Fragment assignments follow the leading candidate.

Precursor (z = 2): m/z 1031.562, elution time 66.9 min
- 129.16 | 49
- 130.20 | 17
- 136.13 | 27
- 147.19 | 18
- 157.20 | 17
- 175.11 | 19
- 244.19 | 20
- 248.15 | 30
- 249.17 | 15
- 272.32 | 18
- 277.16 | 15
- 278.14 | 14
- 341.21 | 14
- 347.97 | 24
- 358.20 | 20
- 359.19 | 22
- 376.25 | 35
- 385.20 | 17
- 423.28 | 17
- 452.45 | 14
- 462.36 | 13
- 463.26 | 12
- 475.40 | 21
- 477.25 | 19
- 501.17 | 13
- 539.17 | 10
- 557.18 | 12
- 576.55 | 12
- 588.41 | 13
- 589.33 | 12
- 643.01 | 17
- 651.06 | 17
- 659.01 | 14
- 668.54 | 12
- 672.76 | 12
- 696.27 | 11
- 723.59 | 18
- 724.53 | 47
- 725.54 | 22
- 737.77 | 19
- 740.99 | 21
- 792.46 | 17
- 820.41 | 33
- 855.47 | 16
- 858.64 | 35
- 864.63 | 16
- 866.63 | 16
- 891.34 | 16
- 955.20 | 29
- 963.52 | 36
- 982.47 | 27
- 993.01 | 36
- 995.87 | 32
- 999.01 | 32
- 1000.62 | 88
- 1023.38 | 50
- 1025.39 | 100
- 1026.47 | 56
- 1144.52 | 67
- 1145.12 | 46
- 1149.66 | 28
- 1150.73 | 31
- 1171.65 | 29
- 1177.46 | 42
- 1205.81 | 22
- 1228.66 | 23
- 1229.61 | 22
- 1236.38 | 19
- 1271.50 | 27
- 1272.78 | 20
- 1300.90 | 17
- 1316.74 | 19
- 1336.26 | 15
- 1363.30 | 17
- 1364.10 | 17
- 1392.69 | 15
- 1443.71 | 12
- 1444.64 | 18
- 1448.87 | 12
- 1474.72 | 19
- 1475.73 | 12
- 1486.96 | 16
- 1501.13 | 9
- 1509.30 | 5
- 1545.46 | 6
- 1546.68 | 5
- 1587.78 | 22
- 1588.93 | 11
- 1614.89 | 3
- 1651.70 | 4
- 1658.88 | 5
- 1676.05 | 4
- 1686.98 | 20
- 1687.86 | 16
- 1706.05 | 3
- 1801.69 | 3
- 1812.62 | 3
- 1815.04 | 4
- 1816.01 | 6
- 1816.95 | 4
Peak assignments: 147.19 y1 +K, 248.15 y2 +T, 376.25 y3 +Q, 475.40 y4 +V, 588.41 y5 +L, 1171.65 y10, 1300.90 y11 +E, 651.06 y11^2, 1486.96 y13 +AD, 477.25 b4, 576.55 b5 +V, 891.34 b8 +ADE, 1474.72 b13, 1587.78 b14 +L, 1686.98 b15 +V, 1815.04 b16 +Q, 129.16 y1-H2O, 358.20 y3-H2O, 359.19 y3-NH3, 1144.52 b10-NH3, 1658.88 a15, 1023.38 p-NH3^2, 136.13 imm. Y, 1475.73 b13 iso1, 1588.93 b14 iso1, 1687.86 b15 iso1
Ranked matches:
* LSLYVADENRELALVQTK [0.99]
Molecular formula: C91H152N24O30
Bond coverage: 9 of 17
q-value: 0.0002
Precursor neutral mass: 2061.109 Da
Residues whose order the peaks leave open: L1-Y4, A6-D7, N9-A13

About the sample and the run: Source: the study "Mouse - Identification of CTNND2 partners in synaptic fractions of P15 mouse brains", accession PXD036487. Origin (species): Mus musculus. Sample details: strain: Swiss; material: brain synaptic membrane fraction; time: postnatal day 15. The protease used was trypsin. Instrument: Orbitrap Fusion, HCD. The fragment scans are low resolution (about ±0.5 m/z).